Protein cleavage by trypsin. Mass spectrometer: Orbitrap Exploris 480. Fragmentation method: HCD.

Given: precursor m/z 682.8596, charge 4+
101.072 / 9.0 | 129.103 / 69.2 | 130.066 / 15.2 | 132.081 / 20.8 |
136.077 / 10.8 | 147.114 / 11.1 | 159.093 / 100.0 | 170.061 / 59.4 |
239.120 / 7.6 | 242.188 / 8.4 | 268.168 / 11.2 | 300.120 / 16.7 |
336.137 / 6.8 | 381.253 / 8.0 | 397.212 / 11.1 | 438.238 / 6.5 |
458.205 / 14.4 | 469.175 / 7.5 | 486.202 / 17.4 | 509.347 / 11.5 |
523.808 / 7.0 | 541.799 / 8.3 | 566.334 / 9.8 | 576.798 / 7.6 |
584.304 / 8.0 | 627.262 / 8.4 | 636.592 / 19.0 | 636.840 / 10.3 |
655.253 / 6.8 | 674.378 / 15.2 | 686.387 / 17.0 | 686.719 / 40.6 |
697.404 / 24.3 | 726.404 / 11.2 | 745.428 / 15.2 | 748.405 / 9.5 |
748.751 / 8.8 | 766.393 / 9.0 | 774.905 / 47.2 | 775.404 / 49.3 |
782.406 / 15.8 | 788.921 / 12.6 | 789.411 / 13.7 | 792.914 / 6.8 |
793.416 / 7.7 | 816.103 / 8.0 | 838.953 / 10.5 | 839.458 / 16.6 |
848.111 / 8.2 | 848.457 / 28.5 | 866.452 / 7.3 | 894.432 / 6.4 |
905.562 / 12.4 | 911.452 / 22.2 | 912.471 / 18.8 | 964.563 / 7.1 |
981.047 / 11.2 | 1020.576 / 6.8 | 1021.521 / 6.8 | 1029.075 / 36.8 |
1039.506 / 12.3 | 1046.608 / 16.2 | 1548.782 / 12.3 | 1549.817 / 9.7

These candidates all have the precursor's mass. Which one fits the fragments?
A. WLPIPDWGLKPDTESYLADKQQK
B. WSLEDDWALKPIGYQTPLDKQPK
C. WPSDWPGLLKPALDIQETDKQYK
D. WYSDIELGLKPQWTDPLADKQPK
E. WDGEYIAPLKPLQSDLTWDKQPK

WPSDWPGLLKPALDIQETDKQYK, choice C. b and y ions matched to peaks: 2 for A, 2 for B, 16 for C, 4 for D and 2 for E.

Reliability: confident
Peak annotations: Imm-Q (101.072), y1-H2O (129.103), Imm-Y (136.077), y1 (147.114), Imm-W (159.093), internal PGL (268.168), internal PSD (300.120), internal PGLL (381.253), internal PALD (397.212), y3 (438.238), a4 (458.205), b4 (486.202), internal PGLLK (509.347), y4 (566.334), y9^2 (576.798), y18^3 (686.387), y18^3 M+1 (686.719), y19^3 (748.405), y13-NH3^2 (766.393), y13^2 (774.905), y13^2 M+1 (775.404), y6 (782.406), b14^2 (788.921), y14^2 (838.953), y14^2 M+1 (839.458), y22^3 (848.111), y7-NH3 (894.432), y7 (911.452), y18-NH3^2 (1020.576), y18^2 (1029.075), y8 (1039.506), y13 (1548.782)